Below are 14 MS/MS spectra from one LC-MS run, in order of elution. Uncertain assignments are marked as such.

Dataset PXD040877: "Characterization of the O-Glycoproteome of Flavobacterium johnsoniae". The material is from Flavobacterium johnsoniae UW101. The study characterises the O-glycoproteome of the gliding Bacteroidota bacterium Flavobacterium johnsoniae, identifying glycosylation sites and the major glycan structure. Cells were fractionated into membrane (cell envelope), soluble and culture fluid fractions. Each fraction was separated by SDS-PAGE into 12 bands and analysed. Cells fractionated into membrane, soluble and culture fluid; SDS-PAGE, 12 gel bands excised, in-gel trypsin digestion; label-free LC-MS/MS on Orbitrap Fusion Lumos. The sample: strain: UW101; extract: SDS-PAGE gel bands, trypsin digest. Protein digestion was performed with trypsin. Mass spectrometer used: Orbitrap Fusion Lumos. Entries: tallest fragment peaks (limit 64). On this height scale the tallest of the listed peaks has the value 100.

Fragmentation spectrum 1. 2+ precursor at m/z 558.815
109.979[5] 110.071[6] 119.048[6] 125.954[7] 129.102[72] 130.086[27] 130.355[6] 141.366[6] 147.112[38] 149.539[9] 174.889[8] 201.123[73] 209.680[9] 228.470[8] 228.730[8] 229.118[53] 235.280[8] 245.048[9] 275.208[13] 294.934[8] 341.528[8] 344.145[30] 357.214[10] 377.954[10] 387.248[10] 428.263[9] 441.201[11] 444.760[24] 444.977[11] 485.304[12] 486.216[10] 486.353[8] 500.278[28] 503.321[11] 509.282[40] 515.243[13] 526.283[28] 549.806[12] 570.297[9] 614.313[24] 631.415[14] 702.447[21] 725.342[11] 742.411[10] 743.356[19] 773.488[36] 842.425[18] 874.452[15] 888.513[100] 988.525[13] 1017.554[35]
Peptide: VEDAAKEVKK
Estimated probability: 0.99
Alternative assignments: none
PTMs: none
Chemical formula: C48H85N13O17
Explained intensity: 75%
Protein: Hypothetical lipoprotein (Fjoh_1725, A5FJ65)
Protein's organism: Flavobacterium johnsoniae
Interpreted peaks: 888.513 is y8 | 201.123 is a2 | 129.102 is y1-H2O | 229.118 is b2 | 509.282 is y9^2+ | 147.112 is y1 | 773.488 is y7 | 1017.554 is y9 | 344.145 is b3 | 500.278 is y9-H2O^2+ | 130.086 is y1-NH3 | 614.313 is b6 | 444.760 is y8^2+ | 702.447 is y6 | 743.356 is b7 | 842.425 is b8 | 631.415 is y5 | 275.208 is y2 | 549.806 is precursor-H2O^2+ | 485.304 is y4-H2O | 725.342 is b7-H2O | 503.321 is y4 | 387.248 is y7^2+ | 357.214 is internal KEV | 486.216 is b5

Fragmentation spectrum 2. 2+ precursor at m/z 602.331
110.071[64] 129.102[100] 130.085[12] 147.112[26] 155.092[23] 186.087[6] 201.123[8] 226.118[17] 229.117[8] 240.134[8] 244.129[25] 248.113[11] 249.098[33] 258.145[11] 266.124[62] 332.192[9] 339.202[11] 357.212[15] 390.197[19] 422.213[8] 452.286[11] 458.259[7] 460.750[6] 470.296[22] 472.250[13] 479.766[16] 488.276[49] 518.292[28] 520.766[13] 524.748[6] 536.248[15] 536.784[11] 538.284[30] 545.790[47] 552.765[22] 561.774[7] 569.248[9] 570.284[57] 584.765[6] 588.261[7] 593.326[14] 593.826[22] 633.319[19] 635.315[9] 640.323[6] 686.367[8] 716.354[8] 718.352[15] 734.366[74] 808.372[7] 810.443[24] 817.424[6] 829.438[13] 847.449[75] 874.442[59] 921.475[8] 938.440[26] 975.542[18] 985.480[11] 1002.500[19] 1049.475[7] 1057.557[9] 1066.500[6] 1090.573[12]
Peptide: IDKLTDKNEK
Estimated probability: 0.99
Alternative assignments: none
PTMs: none
Chemical formula: C51H90N14O19
Explained intensity: 52%
Protein: Tetratricopeptide repeat protein (Fjoh_0660, A5FM68)
Protein's organism: Flavobacterium johnsoniae
Interpreted peaks: 129.102 is y1-H2O | 847.449 is y7 | 734.366 is y6 | 488.276 is y8^2+ | 545.790 is y9^2+ | 518.292 is y4 | 147.112 is y1 | 244.129 is internal DK | 470.296 is b4 | 633.319 is y5 | 390.197 is y3 | 975.542 is y8 | 479.766 is y8-NH3^2+ | 357.212 is b3 | 593.326 is precursor-H2O^2+ | 829.438 is y7-H2O | 520.766 is b9-NH3^2+ | 130.085 is y1-NH3 | 1090.573 is y9 | 258.145 is y2-H2O | 452.286 is b4-H2O | 339.202 is b3-H2O | 536.784 is y9-H2O^2+ | 1057.557 is b9 | 229.117 is b2 | 716.354 is y6-H2O | 201.123 is a2 | 686.367 is b6 | 458.259 is internal DKLT

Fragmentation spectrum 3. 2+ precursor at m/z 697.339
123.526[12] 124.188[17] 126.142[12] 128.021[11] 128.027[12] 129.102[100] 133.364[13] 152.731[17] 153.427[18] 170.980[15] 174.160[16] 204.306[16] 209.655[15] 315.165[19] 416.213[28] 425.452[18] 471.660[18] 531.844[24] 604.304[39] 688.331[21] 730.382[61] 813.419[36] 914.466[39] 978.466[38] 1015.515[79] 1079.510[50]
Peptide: ADKTTM(ox)ANGIEAR
Estimated probability: 0.90
Alternative assignments: none
PTMs: oxidation on M6
Chemical formula: C55H96N18O22S
Explained intensity: 55%
Protein: asparagine synthase (glutamine-hydrolyzing) (Fjoh_2252, A5FHP0)
Protein's organism: Flavobacterium johnsoniae
Interpreted peaks: 1015.515 is y10-CH4SO | 730.382 is y7 | 1079.510 is y10 | 914.466 is y9-CH4SO | 604.304 is y11^2+ | 978.466 is y9 | 813.419 is y8-CH4SO | 416.213 is b4 | 688.331 is precursor-H2O^2+ | 315.165 is b3

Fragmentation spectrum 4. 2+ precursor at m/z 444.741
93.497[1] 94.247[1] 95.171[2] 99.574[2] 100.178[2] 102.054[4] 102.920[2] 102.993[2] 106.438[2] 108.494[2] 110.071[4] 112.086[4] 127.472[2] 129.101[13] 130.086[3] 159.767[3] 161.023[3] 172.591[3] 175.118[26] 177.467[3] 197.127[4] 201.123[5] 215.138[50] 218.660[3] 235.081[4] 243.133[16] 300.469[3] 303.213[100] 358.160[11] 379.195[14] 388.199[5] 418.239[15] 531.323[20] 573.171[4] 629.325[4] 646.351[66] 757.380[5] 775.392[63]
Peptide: IEDIDKR
Estimated probability: 0.99
Alternative assignments: none
PTMs: none
Chemical formula: C37H65N11O14
Explained intensity: 85%
Protein: Protein translocase subunit SecA (secA, A5F9W6)
Protein's organism: Flavobacterium johnsoniae
Interpreted peaks: 303.213 is y2 | 646.351 is y5 | 775.392 is y6 | 215.138 is a2 | 175.118 is y1 | 531.323 is y4 | 243.133 is b2 | 418.239 is y3 | 379.195 is y6-H2O^2+ | 358.160 is b3 | 388.199 is y6^2+ | 757.380 is y6-H2O | 102.054 is immonium E | 112.086 is immonium R-NH3 | 629.325 is y5-NH3

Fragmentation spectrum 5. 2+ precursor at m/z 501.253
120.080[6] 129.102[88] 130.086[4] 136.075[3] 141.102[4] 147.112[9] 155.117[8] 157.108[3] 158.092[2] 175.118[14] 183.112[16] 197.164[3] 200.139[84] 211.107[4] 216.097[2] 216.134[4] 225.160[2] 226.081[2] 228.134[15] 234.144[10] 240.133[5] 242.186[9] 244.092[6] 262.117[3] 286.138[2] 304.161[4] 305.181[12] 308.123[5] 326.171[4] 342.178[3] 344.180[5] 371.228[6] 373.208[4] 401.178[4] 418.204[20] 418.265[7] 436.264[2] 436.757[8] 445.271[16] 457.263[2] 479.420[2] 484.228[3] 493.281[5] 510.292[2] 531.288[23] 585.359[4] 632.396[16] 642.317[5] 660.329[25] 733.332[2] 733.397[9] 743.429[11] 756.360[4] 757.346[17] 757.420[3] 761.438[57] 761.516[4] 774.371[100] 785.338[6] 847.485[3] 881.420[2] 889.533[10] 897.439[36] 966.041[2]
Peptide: NLNEINER
Estimated probability: 0.99
Alternative assignments: none
PTMs: none
Chemical formula: C40H68N14O16
Explained intensity: 44%
Protein: Carboxyl-terminal processing peptidase-1 (Fjoh_1430, A5FK03)
Protein's organism: Flavobacterium johnsoniae
Interpreted peaks: 774.371 is y6 | 200.139 is a2 | 660.329 is y5 | 531.288 is y4 | 418.204 is y3 | 757.346 is y6-NH3 | 228.134 is b2 | 175.118 is y1 | 244.092 is internal NE | 642.317 is y5-H2O | 211.107 is b2-NH3 | 756.360 is y6-H2O | 304.161 is y2 | 401.178 is y3-NH3 | 342.178 is b3 | 157.108 is y1-H2O | 158.092 is y1-NH3 | 226.081 is internal NE-H2O | 216.097 is internal NE-CO

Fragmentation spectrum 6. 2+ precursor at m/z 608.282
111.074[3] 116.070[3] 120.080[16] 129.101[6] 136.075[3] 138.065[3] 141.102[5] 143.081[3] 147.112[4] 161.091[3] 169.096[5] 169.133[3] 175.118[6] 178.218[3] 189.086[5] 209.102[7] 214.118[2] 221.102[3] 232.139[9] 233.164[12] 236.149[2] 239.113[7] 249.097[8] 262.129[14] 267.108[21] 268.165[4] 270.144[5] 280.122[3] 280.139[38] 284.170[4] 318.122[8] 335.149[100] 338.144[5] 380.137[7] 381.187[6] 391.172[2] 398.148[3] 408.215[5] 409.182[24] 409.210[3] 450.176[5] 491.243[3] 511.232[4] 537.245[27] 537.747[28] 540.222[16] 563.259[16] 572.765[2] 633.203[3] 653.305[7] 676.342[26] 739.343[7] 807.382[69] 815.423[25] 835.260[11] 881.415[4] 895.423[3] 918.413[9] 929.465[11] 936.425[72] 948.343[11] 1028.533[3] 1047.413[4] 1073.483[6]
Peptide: AAHEMILDC(cam)R
Estimated probability: 0.99
Alternative assignments: none
PTMs: carbamidomethylation on C9
Chemical formula: C49H82N16O16S2
Explained intensity: 74%
Protein: Glycine dehydrogenase (decarboxylating) (gcvP, A5FMT0)
Protein's organism: Flavobacterium johnsoniae
Interpreted peaks: 335.149 is y2 | 936.425 is y7 | 807.382 is y6 | 280.139 is b3 | 537.747 is y8^2+ isotope | 537.245 is y8^2+ | 676.342 is y5 | 409.182 is b4 | 267.108 is internal HE | 563.259 is y4 | 540.222 is b5 | 262.129 is b3-H2O | 918.413 is y7-H2O | 318.122 is y2-NH3 | 249.097 is internal HE-H2O | 239.113 is internal HE-CO | 653.305 is b6 | 380.137 is internal HEM-H2O | 209.102 is internal AH | 1073.483 is y8 | 175.118 is y1 | 381.187 is a4 | 450.176 is y3 | 338.144 is internal AHE | 881.415 is b8 | 511.232 is internal HEMI | 398.148 is internal HEM | 143.081 is b2 | 572.765 is y9^2+ | 391.172 is b4-H2O
Probably co-isolated: STVNPNLTNEK/2 at m/z 608.81, with 147.112 is y1 | 189.086 is b2 | 491.243 is y4 | 815.423 is y7 | 929.465 is y8 | 1028.533 is y9

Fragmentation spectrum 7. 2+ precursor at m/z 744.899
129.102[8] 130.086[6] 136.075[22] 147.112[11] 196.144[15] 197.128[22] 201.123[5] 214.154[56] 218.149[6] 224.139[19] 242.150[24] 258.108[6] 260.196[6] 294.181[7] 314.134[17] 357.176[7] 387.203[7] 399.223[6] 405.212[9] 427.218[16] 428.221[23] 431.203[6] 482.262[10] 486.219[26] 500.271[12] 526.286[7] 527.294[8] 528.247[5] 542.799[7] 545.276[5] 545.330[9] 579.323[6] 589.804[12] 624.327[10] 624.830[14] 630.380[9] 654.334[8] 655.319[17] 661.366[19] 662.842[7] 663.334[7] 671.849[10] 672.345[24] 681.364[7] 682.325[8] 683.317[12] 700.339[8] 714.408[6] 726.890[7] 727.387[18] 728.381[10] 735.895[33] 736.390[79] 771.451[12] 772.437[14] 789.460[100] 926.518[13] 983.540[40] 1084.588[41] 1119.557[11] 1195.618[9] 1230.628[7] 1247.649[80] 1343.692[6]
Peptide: QIYTGHPLREFK
Estimated probability: 0.99
Alternative assignments: none
PTMs: none
Chemical formula: C69H105N19O18
Explained intensity: 69%
Protein: Citrate synthase (Fjoh_0367, A5FN11)
Protein's organism: Flavobacterium johnsoniae
Interpreted peaks: 789.460 is y6 | 1247.649 is y10 | 736.390 is precursor-NH3^2+ | 214.154 is a2 | 1084.588 is y9 | 983.540 is y8 | 735.895 is precursor-H2O^2+ | 242.150 is b2 | 672.345 is a6 | 136.075 is immonium Y | 224.139 is b2-H2O | 624.830 is y10^2+ isotope | 772.437 is y6-NH3 | 926.518 is y7 | 771.451 is y6-H2O | 589.804 is b10-NH3^2+ | 683.317 is b6-NH3 | 147.112 is y1 | 624.327 is y10^2+ | 671.849 is b11^2+ | 1195.618 is b10 | 405.212 is b3 | 700.339 is b6 | 129.102 is y1-H2O | 682.325 is b6-H2O | 662.842 is b11-H2O^2+ | 1230.628 is y10-NH3 | 294.181 is y2 | 387.203 is b3-H2O | 663.334 is b11-NH3^2+ | 542.799 is y9^2+ | 130.086 is y1-NH3 | 579.323 is y4 | 545.276 is b5-H2O

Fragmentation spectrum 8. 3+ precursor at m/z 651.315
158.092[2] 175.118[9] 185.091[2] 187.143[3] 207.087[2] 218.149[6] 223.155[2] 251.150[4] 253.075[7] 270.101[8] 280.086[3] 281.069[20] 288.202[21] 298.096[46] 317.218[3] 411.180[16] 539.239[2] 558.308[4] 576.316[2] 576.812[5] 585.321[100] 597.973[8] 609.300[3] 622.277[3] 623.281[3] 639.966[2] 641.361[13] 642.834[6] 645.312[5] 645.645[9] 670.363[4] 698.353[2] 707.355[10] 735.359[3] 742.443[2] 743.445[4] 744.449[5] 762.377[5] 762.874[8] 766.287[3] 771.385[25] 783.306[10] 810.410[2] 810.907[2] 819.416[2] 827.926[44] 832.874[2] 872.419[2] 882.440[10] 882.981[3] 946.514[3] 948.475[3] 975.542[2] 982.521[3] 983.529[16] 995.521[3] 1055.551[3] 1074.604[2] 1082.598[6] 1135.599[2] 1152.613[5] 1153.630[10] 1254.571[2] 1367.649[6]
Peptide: C(cam)HLQEDPSNAIRNEIR
Estimated probability: 0.90
Alternative assignments: none
PTMs: carbamidomethylation on C1
Chemical formula: C79H130N28O28S
Explained intensity: 70%
Protein: RNA methyltransferase, TrmA family (Fjoh_2500, A5FGZ1)
Protein's organism: Flavobacterium johnsoniae
Interpreted peaks: 585.321 is y10^2+ | 298.096 is b2 | 827.926 is y14^2+ | 771.385 is y13^2+ | 288.202 is y2 | 411.180 is b3 | 783.306 is b6 | 707.355 is y12^2+ | 175.118 is y1 | 645.645 is precursor-NH3^3+ | 270.101 is a2 | 597.973 is y15^3+ | 762.874 is y13-NH3^2+ | 642.834 is y11^2+ | 645.312 is precursor-H2O^3+ | 576.812 is y10-NH3^2+ | 1152.613 is y10-NH3 | 762.377 is y13-H2O^2+ | 670.363 is y5-NH3 | 251.150 is internal HL | 766.287 is b6-NH3 | 280.086 is b2-H2O | 1055.551 is y9-NH3 | 158.092 is y1-NH3 | 576.316 is y10-H2O^2+ | 539.239 is b4 | 832.874 is b14^2+ | 698.353 is y12-H2O^2+ | 819.416 is y14-NH3^2+ | 223.155 is internal HL-CO | 185.091 is internal PS

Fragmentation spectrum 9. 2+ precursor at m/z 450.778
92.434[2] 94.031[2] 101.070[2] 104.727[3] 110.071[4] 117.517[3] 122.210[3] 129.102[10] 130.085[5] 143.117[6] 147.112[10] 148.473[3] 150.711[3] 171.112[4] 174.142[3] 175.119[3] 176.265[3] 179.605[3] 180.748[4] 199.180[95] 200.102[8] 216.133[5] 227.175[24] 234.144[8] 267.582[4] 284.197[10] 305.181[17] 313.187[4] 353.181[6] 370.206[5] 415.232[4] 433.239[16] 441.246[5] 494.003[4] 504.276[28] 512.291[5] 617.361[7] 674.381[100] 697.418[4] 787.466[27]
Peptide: LLGLAQASK
Estimated probability: 0.99
Alternative assignments: none
PTMs: none
Chemical formula: C40H73N11O12
Explained intensity: 85%
Protein: 3-methyl-2-oxobutanoate dehydrogenase (2-methylpropanoyl-transferring) (Fjoh_4512, A5FBA2)
Protein's organism: Flavobacterium johnsoniae
Interpreted peaks: 674.381 is y7 | 199.180 is a2 | 504.276 is y5 | 787.466 is y8 | 227.175 is b2 | 305.181 is y3 | 433.239 is y4 | 284.197 is b3 | 147.112 is y1 | 129.102 is y1-H2O | 200.102 is internal AQ | 234.144 is y2 | 617.361 is y6 | 143.117 is internal LG-CO | 216.133 is y2-H2O | 370.206 is internal GLAQ | 130.085 is y1-NH3 | 313.187 is internal LAQ | 415.232 is y4-H2O | 171.112 is internal LG | 101.070 is immonium Q

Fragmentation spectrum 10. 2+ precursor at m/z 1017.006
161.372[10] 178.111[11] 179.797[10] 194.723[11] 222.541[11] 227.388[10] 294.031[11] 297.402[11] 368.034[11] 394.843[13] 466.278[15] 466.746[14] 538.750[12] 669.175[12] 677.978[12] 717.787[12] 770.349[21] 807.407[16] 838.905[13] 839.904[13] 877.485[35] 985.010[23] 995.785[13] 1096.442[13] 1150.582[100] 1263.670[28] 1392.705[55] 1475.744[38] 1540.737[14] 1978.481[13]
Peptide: LAATHM(ox)EIGTDVNFGALTR
Estimated probability: 0.90
Alternative assignments: none
PTMs: oxidation on M6
Chemical formula: C87H141N25O29S
Explained intensity: 54%
Protein: Probable malate:quinone oxidoreductase (mqo, A5FGX2)
Protein's organism: Flavobacterium johnsoniae
Interpreted peaks: 1150.582 is y11 | 1392.705 is y13 | 1475.744 is y14-CH4SO | 877.485 is y8 | 1263.670 is y12 | 985.010 is precursor-CH4SO^2+ | 770.349 is b7 | 838.905 is y15^2+

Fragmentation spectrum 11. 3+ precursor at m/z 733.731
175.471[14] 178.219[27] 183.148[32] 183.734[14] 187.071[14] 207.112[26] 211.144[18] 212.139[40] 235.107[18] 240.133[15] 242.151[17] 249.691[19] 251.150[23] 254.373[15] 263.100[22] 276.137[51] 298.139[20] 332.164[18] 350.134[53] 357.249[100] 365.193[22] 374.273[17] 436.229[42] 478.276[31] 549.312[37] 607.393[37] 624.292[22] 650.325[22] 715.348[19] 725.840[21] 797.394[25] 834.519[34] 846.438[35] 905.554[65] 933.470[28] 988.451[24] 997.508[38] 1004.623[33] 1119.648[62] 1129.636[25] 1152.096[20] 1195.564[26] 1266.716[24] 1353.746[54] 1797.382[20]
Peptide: M(ox)KTGIDAISFDVANIHLPIK
Estimated probability: 0.90
Alternative assignments: none
PTMs: oxidation on M1
Chemical formula: C99H163N25O29S
Explained intensity: 68%
Protein: Hydroxymethylglutaryl-CoA synthase (Fjoh_0678, A5FM54)
Protein's organism: Flavobacterium johnsoniae
Interpreted peaks: 357.249 is y3 | 905.554 is y8 | 1119.648 is y10 | 1353.746 is y12 | 350.134 is internal SFD | 276.137 is b2 | 436.229 is internal ANIH | 212.139 is b2-CH4SO | 607.393 is y5 | 846.438 is b8 | 834.519 is y7 | 1004.623 is y9 | 183.148 is internal LP-CO | 478.276 is internal NIHL | 933.470 is b9 | 1195.564 is b11 | 207.112 is internal SF-CO | 1266.716 is y11 | 251.150 is internal IH | 263.100 is internal FD | 365.193 is internal NIH | 715.348 is b7-H2O | 235.107 is internal SF | 211.144 is internal LP | 187.071 is internal DA

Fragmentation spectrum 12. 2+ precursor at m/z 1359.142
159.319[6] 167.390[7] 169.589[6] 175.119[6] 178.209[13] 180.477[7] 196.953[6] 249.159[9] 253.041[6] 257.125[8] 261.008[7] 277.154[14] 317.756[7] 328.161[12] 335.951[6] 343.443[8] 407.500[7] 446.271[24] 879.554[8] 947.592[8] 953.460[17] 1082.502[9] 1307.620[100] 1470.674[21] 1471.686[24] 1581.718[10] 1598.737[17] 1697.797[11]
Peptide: LYAQQWTEVQYPQETQYDLTGR
Estimated probability: 0.90
Alternative assignments: none
PTMs: none
Chemical formula: C122H177N31O40
Explained intensity: 73%
Protein: RagB/SusD domain protein (Fjoh_0404, A5FMX2)
Protein's organism: Flavobacterium johnsoniae
Interpreted peaks: 1307.620 is y11 | 446.271 is y4 | 1471.686 is y12 isotope | 1470.674 is y12 | 953.460 is y8 | 1598.737 is y13 | 277.154 is b2 | 328.161 is internal AQQ | 1697.797 is y14 | 1581.718 is y13-NH3 | 249.159 is a2 | 1082.502 is y9 | 257.125 is internal QQ | 175.119 is y1

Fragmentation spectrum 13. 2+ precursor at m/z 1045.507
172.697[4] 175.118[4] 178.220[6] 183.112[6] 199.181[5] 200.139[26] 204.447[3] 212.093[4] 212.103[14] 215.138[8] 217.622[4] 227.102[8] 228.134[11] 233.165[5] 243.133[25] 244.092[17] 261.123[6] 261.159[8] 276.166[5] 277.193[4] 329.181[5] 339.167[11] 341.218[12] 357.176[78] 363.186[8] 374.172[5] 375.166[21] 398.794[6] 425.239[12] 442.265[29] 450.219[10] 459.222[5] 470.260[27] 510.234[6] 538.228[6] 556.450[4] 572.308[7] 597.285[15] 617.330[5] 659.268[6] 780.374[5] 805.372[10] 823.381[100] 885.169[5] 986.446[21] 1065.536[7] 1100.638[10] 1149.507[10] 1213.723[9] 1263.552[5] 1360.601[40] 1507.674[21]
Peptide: IENIIFPNYYPEFSSEK
Estimated probability: 0.99
Alternative assignments: none
PTMs: none
Chemical formula: C99H140N20O30
Explained intensity: 81%
Protein: Protein kinase domain-containing protein (Fjoh_0062, A5FNW3)
Protein's organism: Flavobacterium johnsoniae
Interpreted peaks: 823.381 is y7 | 357.176 is b3 | 1360.601 is y11 | 442.265 is a4 | 470.260 is b4 | 200.139 is internal NI-CO | 243.133 is b2 | 986.446 is y8 | 1507.674 is y12 | 375.166 is internal PNY | 244.092 is internal EN | 597.285 is y5 | 212.103 is internal PN | 341.218 is internal NII | 228.134 is internal NI | 339.167 is b3-H2O | 805.372 is y7-H2O | 1149.507 is y9 | 450.219 is y4 | 215.138 is a2 | 227.102 is internal PE | 363.186 is y3 | 261.159 is internal IF | 538.228 is internal PNYY | 261.123 is internal YP | 329.181 is a3 | 1263.552 is y10 | 233.165 is internal IF-CO | 374.172 is internal PEF

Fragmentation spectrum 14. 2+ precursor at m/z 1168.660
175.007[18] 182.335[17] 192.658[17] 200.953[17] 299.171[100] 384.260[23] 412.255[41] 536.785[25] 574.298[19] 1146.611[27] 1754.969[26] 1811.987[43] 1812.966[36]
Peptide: VAQIIGPVVDVVFNGKDVELPK
Estimated probability: 0.60
Alternative assignments: another sequence or form 0.40
Interpreted peaks: 299.171 is b3 | 1811.987 is y17 | 412.255 is b4 | 1146.611 is y10 | 1754.969 is y16 | 384.260 is a4